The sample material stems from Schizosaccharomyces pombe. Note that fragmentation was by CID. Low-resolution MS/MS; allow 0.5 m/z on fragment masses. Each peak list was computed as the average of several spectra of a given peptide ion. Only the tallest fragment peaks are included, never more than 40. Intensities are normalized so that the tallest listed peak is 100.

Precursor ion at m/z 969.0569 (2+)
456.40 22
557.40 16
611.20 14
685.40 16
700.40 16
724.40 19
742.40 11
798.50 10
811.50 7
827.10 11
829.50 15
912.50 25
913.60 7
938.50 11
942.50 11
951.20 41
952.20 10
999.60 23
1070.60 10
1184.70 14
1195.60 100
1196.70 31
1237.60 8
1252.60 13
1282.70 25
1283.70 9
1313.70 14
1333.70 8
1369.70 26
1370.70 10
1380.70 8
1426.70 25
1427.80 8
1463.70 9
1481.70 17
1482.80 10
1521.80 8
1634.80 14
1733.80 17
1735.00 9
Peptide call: LVELLSSPSVNIQTPALR - 98%
Theoretical neutral mass: 1936.0993 Da
Explained intensity: 58%
Order not shown by the fragments: L1-L4, P8-V10, P15-R18
Fragment annotation: [(456.40, "y4"), (557.40, "y5"), (685.40, "y6"), (798.50, "y7"), (912.50, "y8"), (1195.60, "y11"), (1282.70, "y12"), (1369.70, "y13"), (1482.80, "y14"), (742.40, "b7"), (1252.60, "b12"), (1380.70, "b13"), (1481.70, "b14"), (724.40, "b7-H2O"), (1463.70, "b14-H2O"), (811.50, "a8"), (913.60, "y8 iso1"), (1196.70, "y11 iso1"), (1283.70, "y12 iso1"), (1370.70, "y13 iso1")]